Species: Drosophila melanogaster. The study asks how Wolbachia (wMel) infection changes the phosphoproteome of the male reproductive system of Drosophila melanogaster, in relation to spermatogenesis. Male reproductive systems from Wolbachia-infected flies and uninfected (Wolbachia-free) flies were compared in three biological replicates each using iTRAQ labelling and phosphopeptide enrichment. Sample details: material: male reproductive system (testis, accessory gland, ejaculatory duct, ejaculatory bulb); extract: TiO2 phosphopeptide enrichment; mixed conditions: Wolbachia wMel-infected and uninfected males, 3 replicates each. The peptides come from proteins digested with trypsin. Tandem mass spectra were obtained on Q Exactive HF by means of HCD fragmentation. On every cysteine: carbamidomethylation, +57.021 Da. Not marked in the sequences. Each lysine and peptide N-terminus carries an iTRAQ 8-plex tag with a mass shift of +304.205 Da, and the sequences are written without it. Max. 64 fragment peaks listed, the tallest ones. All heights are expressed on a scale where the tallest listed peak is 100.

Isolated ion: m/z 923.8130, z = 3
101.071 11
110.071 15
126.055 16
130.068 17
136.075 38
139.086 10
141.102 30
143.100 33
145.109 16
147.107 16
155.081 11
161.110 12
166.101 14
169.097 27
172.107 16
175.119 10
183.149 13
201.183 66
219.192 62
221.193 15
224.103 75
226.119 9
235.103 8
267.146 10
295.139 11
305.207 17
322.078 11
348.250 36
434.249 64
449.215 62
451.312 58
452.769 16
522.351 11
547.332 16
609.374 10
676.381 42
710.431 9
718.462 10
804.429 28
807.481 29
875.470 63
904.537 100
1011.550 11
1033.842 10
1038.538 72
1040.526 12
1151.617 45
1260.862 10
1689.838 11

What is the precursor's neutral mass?
Computed: 2768.417 Da. Method: (m/z − 1.00728) × 3.

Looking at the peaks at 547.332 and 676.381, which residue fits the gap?
The gap amounts to 129.049; the matching residue is glutamate (E) at residue mass 129.043.

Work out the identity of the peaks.
y1 +K at 451.312 | y2 +A at 522.351 | y3 +S at 609.374 | y4 +T at 710.431 | y5 +P at 807.481 | y6 +P at 904.537 | y6 2+ at 452.769 | b1 +E at 434.249 | b2 +I at 547.332 | b3 +E at 676.381 | b4 +Q at 804.429 | b5 +A at 875.470 | b6 +Y at 1038.538 | b7 +I at 1151.617 | int(PA-CO) at 141.102 | int(PG) at 155.081 | int(PA) at 169.097 | int(APG) at 226.119 | int(AY) at 235.103 | int(PGS(ph)) at 322.078 | Q immonium at 101.071 | Y immonium at 136.075 | cleaved tag at 305.207

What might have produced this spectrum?
* EIEQAYIPAPGS(ph)PGAPPTSAK 0.99

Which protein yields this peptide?
ATP-dependent RNA helicase DDX42 (DmRH27, Q9VTC1), residues 103 to 123.

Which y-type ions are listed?
y1, y2, y3, y4, y5 and y6.